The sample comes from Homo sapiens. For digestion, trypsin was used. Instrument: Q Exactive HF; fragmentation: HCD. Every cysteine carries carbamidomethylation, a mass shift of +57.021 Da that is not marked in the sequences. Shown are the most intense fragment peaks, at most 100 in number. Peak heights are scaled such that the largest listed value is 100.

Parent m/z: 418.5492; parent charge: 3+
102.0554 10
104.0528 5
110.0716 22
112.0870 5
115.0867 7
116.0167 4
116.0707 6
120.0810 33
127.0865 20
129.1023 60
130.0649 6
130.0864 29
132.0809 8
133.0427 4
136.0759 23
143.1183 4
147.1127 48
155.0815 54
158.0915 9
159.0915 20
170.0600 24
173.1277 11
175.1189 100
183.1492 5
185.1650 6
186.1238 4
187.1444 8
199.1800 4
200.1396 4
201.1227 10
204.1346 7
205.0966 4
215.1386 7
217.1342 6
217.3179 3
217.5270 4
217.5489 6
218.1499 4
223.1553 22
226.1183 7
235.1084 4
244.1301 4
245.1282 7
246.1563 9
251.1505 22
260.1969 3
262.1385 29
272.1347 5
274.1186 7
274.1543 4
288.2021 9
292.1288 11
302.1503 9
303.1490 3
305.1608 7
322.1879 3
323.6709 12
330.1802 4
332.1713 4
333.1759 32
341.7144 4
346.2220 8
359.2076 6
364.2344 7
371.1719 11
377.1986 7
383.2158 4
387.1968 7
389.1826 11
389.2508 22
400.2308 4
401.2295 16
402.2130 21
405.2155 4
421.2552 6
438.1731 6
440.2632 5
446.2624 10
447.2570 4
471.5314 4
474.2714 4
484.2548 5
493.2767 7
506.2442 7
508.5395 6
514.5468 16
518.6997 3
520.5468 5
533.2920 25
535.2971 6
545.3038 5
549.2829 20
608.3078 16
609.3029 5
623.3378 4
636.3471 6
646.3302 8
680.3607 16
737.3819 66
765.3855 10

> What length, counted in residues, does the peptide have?
The peptide has 10 residues.

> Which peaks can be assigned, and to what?
y(1) (175.1189); y(2) (288.2021); y(3) (389.2508); y(4) (549.2829); y(5) (646.3302); y(5)^2+ (323.6709); b(2) (251.1505); b(3) (364.2344); b(4) (493.2767); b(5) (608.3078); y(1)-NH3 (158.0915); y(3)-H2O^2+ (186.1238); b(3)-H2O (346.2220); a(2) (223.1553); imm. E (102.0554); imm. H (110.0716); imm. R-NH3 (112.0870); imm. C(cam) (133.0427)

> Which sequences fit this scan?
HIIEDPCTLR [very strong]

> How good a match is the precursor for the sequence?
Expected m/z 418.5484; deviation +1.9 ppm.